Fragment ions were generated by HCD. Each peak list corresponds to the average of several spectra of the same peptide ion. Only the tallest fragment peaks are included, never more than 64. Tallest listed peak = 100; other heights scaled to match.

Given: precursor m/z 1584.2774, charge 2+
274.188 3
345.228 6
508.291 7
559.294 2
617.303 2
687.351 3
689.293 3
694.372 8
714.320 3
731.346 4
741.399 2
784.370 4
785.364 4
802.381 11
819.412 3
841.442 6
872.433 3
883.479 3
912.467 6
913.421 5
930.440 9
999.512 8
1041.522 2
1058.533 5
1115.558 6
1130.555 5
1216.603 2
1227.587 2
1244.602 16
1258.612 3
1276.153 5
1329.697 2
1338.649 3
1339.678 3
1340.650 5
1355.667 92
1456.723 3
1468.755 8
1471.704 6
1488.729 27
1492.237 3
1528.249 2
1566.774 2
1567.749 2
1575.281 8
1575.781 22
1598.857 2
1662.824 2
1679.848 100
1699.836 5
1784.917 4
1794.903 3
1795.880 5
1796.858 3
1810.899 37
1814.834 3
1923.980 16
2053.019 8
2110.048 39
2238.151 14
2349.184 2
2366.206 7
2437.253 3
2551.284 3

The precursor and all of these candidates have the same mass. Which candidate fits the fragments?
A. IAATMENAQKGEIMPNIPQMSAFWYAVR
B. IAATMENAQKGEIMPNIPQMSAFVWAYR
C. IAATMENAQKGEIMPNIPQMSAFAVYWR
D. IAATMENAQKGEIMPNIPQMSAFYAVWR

Final answer: A, IAATMENAQKGEIMPNIPQMSAFWYAVR.

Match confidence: almost certain, 99%
Identified fragments: 274.188 = y2 | 345.228 = y3 | 508.291 = y4 | 694.372 = y5 | 841.442 = y6 | 912.467 = y7 | 999.512 = y8 | 1130.555 = y9 | 1258.612 = y10 | 1355.667 = y11 | 1468.755 = y12 | 1679.848 = y14 | 1810.899 = y15 | 1923.980 = y16 | 2053.019 = y17 | 2110.048 = y18 | 2238.151 = y19 | 2366.206 = y20 | 2437.253 = y21 | 2551.284 = y22 | 1276.153 = y22++ | 1340.650 = y23++ | 1456.723 = y25++ | 1492.237 = y26++ | 617.303 = b6 | 731.346 = b7 | 802.381 = b8 | 930.440 = b9 | 1058.533 = b10 | 1115.558 = b11 | 1244.602 = b12 | 1488.729 = b14 | 1699.836 = b16 | 1338.649 = y11-NH3 | 1662.824 = y14-NH3 | 2349.184 = y20-NH3 | 714.320 = b7-NH3 | 784.370 = b8-H2O | 785.364 = b8-NH3 | 913.421 = b9-NH3 | 1041.522 = b10-NH3 | 1227.587 = b12-NH3 | 1339.678 = b13-H2O | 1471.704 = b14-NH3 | 1794.903 = b17-H2O | 1795.880 = b17-NH3 | 1216.603 = a12 | 1575.281 = prec-H2O++ | 1575.781 = prec-NH3++ | 1796.858 = b17-NH3 isotope